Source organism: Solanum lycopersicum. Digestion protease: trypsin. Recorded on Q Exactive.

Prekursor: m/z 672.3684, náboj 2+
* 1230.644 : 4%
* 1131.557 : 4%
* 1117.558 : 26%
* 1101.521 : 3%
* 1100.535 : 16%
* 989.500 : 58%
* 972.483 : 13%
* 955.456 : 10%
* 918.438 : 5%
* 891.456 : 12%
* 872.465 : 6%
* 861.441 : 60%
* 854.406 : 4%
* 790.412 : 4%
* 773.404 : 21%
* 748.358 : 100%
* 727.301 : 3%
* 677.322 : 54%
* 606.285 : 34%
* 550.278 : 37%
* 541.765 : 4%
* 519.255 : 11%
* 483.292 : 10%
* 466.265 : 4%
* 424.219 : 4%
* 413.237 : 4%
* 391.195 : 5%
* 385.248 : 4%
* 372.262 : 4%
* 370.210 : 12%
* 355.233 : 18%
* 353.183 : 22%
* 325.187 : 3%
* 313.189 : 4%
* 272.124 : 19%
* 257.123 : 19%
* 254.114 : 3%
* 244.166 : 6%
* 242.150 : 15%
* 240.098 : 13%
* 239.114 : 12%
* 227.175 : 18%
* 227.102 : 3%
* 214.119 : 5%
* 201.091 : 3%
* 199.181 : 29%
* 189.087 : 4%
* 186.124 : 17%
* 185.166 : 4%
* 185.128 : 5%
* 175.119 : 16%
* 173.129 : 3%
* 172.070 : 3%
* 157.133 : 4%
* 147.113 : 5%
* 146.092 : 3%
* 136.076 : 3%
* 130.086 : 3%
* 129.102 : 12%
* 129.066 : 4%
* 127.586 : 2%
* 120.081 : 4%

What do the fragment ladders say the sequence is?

For precursor m/z 672.3684 and charge 2+: neutral mass 1342.722 Da.

y series, read from the C-terminus, beginning at water plus a proton (19.018):
y1 175.119: +156.101 = R
y3 391.195: +216.076 = a mass that would fit D + T, or E + S
y4 519.255: +128.060 = Q
y5 606.285: +87.030 = S
y6 677.322: +71.037 = A
y7 748.358: +71.036 = A
y8 861.441: +113.083 = L/I
y9 989.500: +128.059 = Q
y10 1117.558: +128.058 = Q
y11 1230.644: +113.086 = L/I
From the last y ion to the whole peptide (MH+): 113.09 = L/I

b series, N-terminal residue first, counted from a proton (1.007):
b2 227.175: +226.168 = tentatively L/I + L/I
b3 355.233: +128.058 = Q
b4 483.292: +128.059 = Q

So far the sequence reads LLQQLAASQ{216.076}R, with masses in place of the unread parts. Leu and Ile weigh the same, so both are written L.

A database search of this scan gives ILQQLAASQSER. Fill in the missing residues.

216.076: SE, 216.075 by calculation
Its calculated mass is 1342.720 Da, and the precursor gives 1342.722.

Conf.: confident, 99%
Fragment ions: 175.119: y(1), 391.195: y(3), 519.255: y(4), 606.285: y(5), 677.322: y(6), 748.358: y(7), 861.441: y(8), 989.500: y(9), 1117.558: y(10), 1230.644: y(11), 227.175: b(2), 355.233: b(3), 483.292: b(4), 972.483: y(9)-17, 1100.535: y(10)-17, 550.278: y(10)-18(2+), 466.265: b(4)-17, 199.181: a(2), 157.133: int(LA-28), 185.128: int(LA), 242.150: int(LQ), 257.123: int(QQ), 313.189: int(QLA), 370.210: int(LQQ)